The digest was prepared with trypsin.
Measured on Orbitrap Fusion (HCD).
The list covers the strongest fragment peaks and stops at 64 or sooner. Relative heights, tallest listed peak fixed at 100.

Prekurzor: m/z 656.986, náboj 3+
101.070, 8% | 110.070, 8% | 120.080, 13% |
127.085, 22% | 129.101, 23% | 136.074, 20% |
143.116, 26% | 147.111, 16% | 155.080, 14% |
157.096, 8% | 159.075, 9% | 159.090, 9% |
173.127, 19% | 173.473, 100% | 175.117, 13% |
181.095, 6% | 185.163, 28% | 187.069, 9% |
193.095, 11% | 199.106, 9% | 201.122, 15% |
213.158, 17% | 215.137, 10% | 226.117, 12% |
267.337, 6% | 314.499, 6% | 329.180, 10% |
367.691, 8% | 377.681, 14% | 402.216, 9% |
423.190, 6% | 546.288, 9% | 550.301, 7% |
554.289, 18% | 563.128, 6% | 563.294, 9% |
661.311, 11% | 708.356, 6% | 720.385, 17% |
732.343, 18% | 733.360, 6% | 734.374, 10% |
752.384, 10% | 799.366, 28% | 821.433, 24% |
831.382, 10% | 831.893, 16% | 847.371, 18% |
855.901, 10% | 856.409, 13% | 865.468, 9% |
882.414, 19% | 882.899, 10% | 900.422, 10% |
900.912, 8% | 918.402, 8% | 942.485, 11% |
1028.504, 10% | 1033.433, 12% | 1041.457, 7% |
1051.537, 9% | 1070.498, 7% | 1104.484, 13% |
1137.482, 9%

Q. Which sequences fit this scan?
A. KAEPQPTLADADADLEER
Est. probability: 99%
Alternative assignments: nothing close

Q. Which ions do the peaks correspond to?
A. 101.07 (Q immonium), 175.12 (y1), 329.18 (b3), 367.69 (b7-H2O++), 546.29 (y4), 554.29 (b5), 661.31 (y5), 732.34 (y6), 734.37 (b7-H2O), 752.38 (b7), 847.37 (y7), 865.47 (b8), 918.40 (y8), 1033.43 (y9), 1051.54 (b10), 1104.48 (y10)

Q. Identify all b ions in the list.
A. b3, b5, b7, b8 and b10.